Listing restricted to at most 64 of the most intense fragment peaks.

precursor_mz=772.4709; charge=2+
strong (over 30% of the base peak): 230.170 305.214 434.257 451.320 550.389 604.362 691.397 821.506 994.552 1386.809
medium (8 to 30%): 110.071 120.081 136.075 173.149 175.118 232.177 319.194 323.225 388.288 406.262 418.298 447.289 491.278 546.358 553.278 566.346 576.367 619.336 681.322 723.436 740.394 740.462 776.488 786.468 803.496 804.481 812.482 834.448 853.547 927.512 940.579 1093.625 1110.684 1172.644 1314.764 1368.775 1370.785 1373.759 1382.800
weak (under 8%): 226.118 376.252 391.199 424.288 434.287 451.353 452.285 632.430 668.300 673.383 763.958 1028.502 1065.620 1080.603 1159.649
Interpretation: (+304.21)-EGLSLW(+3.99)VK(+304.21)
Certainty: strong
Modifications: a TMTpro tag on the N-terminus, oxidation to kynurenine on W6 and a TMTpro tag on K8 | Formula: C59[13C]14H120N12[15N]4O19 | Error: +0.4 ppm | Share of listed intensity explained: 51% | Backbone bonds with an ion: 7 of 7 | Protein: SUN domain-containing protein 1 (Sun1, Q9D666) | Location: 530-537 | Neutral mass: 1542.927 Da
Assignments: y1 = 451.320, b6 = 994.552, b1 = 434.257, b4 = 691.397, intact tag = 305.214, b3 = 604.362, y2 = 550.389, y3 = 740.462, b5 = 804.481, b7 = 1093.625, y5 = 940.579, b2 = 491.278, a3 = 576.367, a1 = 406.262, y4 = 853.547, y7 = 1110.684, y3-NH3 = 723.436, b5-H2O = 786.468, a5 = 776.488, parent-NH3^2+ = 763.958, a7 = 1065.620, int. SLW(+3.99) = 391.199, b4-H2O = 673.383

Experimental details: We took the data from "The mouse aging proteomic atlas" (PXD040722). The sample was prepared from Mus musculus. Conditions of this sample: strain: C57BL/6J; genotype: wild type; mixed in run: ages 6, 15, 24 and 30 months. The protease used was trypsin. For these measurements the instrument was Orbitrap Fusion Lumos.